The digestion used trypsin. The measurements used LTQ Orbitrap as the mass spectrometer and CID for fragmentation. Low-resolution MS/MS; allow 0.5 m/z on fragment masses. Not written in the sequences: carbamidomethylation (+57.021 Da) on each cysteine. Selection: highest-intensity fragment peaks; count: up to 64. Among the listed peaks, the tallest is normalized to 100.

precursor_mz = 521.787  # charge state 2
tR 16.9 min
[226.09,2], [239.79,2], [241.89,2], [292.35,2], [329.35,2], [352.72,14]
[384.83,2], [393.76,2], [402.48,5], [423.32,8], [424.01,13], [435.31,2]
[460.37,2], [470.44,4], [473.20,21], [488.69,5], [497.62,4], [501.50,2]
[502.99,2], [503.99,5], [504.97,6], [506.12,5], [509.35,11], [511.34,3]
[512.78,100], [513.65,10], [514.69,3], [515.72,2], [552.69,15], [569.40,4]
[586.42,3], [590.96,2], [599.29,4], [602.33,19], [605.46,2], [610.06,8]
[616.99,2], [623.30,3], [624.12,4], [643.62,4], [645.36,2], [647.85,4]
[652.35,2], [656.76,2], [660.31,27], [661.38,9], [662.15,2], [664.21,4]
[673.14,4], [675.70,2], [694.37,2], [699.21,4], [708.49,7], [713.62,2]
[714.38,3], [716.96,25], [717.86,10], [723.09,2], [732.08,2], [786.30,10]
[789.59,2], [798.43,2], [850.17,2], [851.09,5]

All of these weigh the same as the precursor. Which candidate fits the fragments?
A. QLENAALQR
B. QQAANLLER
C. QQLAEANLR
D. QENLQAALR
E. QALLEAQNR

Result: C, QQLAEANLR. The counts of b and y ions that match are 1 for A, 3 for B, 6 for C, 0 for D and 2 for E.

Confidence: 99%
Fragment matches:
| m/z | ion |
|---|---|
| 512.78 | precursor-H2O(2+) |
| 473.20 | y4 |
| 602.33 | y5 |
| 424.01 | b4-NH3 |
| 786.30 | y7 |
| 423.32 | b4-H2O |
| 623.30 | b6-H2O |